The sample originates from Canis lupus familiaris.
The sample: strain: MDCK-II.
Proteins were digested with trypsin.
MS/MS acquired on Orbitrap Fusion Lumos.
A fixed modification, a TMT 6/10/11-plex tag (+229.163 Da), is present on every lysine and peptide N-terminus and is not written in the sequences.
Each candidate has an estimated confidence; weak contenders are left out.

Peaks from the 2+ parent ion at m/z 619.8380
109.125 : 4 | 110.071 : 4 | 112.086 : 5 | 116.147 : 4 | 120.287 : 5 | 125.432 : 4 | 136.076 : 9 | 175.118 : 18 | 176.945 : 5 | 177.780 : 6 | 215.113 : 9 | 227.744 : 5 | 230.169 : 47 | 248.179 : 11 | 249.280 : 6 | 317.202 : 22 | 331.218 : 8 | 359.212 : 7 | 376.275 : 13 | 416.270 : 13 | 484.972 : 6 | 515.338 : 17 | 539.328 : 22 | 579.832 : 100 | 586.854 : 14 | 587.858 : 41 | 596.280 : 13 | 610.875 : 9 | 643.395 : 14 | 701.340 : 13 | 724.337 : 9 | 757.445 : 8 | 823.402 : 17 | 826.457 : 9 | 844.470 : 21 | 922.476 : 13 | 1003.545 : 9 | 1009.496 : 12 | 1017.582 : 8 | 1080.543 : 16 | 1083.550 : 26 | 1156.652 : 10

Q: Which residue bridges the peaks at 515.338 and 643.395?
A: The observed gap, 128.057, agrees with the residue mass of glutamine (Q), 128.059.

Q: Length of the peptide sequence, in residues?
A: Length: 10 residues.

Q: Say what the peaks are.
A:
y1 +R: 175.118
y6: 596.280
y7 +Q: 724.337
y8 +V: 823.402
y9 +V: 922.476
b1 +S: 317.202
b2 +V: 416.270
b3 +V: 515.338
b4 +Q: 643.395
b6 +GG: 757.445
b7 +S: 844.470
y2-NH3: 215.113
b7-H2O: 826.457
imm(R-NH3): 112.086
imm(Y): 136.076
intact tag: 230.169

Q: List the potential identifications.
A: SVVQGGSYGR [confident, 99%]

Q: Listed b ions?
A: b1, b2, b3, b4, b6 and b7.